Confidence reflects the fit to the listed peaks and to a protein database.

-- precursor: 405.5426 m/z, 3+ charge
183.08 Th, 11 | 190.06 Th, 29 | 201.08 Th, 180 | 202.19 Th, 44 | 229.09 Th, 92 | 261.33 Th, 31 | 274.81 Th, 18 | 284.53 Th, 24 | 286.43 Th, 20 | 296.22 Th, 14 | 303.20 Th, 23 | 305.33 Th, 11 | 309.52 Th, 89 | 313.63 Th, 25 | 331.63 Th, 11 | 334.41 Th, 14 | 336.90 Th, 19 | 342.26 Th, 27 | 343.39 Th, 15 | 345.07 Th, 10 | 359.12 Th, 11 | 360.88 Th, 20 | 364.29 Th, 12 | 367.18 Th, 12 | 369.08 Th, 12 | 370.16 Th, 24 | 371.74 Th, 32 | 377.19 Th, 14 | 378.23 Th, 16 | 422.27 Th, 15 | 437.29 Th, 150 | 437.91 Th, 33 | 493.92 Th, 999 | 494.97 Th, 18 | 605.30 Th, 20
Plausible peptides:
1. DIIMHPWFR	very strong
Modifications: none
Elemental formula: C58H83N15O12S
Monoisotopic mass: 1213.6066 Da
Precursor error: -0.5 ppm
From protein: cAMP-dependent protein kinase catalytic subunit (pka1, P40376)
Location: 449-457
Protein's organism: Schizosaccharomyces pombe
Fragment matches: 493.92 is y7 2+; 201.08 is a2; 437.29 is y6 2+; 229.09 is b2; 371.74 is y5 2+; 342.26 is b3; 303.20 is y4 2+

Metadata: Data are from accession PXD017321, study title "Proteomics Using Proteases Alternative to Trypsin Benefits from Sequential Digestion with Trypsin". Origin (species): Schizosaccharomyces pombe OY26. Conditions of this sample: strain: oy26; material: whole cell lysate; extract: in-gel digest with AspN. The proteins underwent Asp-N digestion. Instrument: LTQ Orbitrap Elite; fragmentation: CID. Expect fragment mass errors of up to 0.5 m/z.